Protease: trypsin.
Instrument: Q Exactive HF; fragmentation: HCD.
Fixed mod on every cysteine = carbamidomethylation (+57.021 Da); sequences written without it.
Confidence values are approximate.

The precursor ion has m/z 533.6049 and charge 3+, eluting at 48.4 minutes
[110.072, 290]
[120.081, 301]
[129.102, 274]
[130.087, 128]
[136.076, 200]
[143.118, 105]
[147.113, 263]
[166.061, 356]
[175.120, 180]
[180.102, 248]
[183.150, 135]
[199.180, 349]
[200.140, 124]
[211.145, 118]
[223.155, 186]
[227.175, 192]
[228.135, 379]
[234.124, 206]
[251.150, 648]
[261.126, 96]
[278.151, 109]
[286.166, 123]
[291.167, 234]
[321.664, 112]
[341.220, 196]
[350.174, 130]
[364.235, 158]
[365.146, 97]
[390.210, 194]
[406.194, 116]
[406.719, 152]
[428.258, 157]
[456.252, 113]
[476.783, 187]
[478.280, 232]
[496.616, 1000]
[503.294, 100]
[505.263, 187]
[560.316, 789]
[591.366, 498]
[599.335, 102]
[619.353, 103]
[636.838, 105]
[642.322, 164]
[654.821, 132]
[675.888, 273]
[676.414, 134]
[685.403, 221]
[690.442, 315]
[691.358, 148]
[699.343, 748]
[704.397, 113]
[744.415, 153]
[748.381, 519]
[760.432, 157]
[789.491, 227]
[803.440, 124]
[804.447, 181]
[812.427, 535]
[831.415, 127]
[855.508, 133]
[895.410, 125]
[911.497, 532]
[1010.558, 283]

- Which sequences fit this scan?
  #1 ILNSYLM(ox)GMGLSQR [0.99]

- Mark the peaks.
  136.08 (Y immonium), 175.12 (y1), 199.18 (a2), 227.18 (b2), 341.22 (b3), 365.15 (internal NSY), 390.21 (y3), 428.26 (b4), 503.29 (y4), 560.32 (y5), 691.36 (y6), 704.40 (b6), 748.38 (y7), 831.42 (y8-CH4SO), 895.41 (y8)

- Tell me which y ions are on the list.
  y1, y3, y4, y5, y6, y7 and y8.